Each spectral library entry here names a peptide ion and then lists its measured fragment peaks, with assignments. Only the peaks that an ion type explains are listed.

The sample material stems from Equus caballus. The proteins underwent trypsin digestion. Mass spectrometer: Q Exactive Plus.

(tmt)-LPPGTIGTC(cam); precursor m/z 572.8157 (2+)
133.043 <25> "C(cam) immonium", 141.066 <5> "int. GT-H2O", 159.076 <6> "int. GT",
179.048 <100> "y1", 230.170 <40> "cleaved tag", 252.134 <4> "int. PPG",
262.085 <7> "y2-H2O", 280.095 <15> "y2", 315.259 <20> "a1",
319.106 <39> "y3-H2O", 337.115 <5> "y3", 343.254 <54> "b1",
353.181 <17> "int. PPGT", 440.307 <7> "b2", 466.264 <6> "int. PPGTI",
523.288 <4> "int. PPGTIG", 594.380 <11> "b4", 667.432 <8> "a5",
677.416 <11> "b5-H2O", 695.427 <33> "b5", 780.516 <5> "a6",
808.511 <8> "b6", 865.533 <5> "b7"
Est. probability: 0.99

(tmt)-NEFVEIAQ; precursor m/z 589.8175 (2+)
101.071 <7> "Q immonium", 102.055 <14> "E immonium", 120.081 <66> "F immonium",
147.076 <40> "y1", 201.087 <8> "y2-NH3", 218.113 <12> "y2",
230.170 <100> "cleaved tag", 344.217 <6> "b1", 445.257 <6> "a2",
473.255 <17> "b2", 620.323 <25> "b3", 719.392 <17> "b4",
848.433 <37> "b5", 961.519 <6> "b6"
Est. probability: 0.99